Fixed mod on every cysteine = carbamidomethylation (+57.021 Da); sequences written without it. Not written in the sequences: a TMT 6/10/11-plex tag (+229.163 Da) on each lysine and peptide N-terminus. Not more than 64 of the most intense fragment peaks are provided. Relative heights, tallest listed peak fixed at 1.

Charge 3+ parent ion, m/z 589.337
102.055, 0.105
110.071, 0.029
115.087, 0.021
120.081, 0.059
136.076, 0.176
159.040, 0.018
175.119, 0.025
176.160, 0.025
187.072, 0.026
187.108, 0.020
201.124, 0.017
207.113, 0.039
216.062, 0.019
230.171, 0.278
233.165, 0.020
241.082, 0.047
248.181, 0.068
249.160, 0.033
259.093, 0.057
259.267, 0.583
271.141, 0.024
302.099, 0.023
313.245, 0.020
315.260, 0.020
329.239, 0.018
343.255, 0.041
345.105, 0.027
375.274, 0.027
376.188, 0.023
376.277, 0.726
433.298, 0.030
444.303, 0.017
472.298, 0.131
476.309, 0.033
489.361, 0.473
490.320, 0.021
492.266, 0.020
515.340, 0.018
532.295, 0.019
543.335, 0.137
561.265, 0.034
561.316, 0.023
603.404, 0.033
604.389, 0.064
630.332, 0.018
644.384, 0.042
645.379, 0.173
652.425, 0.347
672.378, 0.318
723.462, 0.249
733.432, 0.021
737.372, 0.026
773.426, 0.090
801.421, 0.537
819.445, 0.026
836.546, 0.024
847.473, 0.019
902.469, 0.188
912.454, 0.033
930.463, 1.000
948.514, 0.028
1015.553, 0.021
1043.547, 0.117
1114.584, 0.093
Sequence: LEAEEEIAYIK 50%; or IEAEEEIAYIK 50%
Labelled peaks, assuming the first: 102.055 is imm(E) | 136.076 is imm(Y) | 230.171 is intact tag | 241.082 is internal EE-18 | 259.093 is internal EE | 315.260 is a1 | 343.255 is b1 | 376.277 is y1 | 444.303 is a2 | 472.298 is b2 | 489.361 is y2 | 515.340 is a3 | 543.335 is b3 | 644.384 is a4 | 652.425 is y3 | 672.378 is b4 | 723.462 is y4 | 773.426 is a5 | 801.421 is b5 | 836.546 is y5 | 902.469 is a6 | 912.454 is b6-18 | 930.463 is b6 | 1015.553 is a7 | 1043.547 is b7 | 1114.584 is b8

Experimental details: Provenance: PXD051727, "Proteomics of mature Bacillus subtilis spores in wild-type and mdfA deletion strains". This one is from Bacillus subtilis PY79. Recorded for this sample: strain: PY79; material: mature spores; extract: high pH reversed-phase peptide fraction; fraction: 1. Proteolytic enzyme: trypsin. Which instrument? Orbitrap Fusion.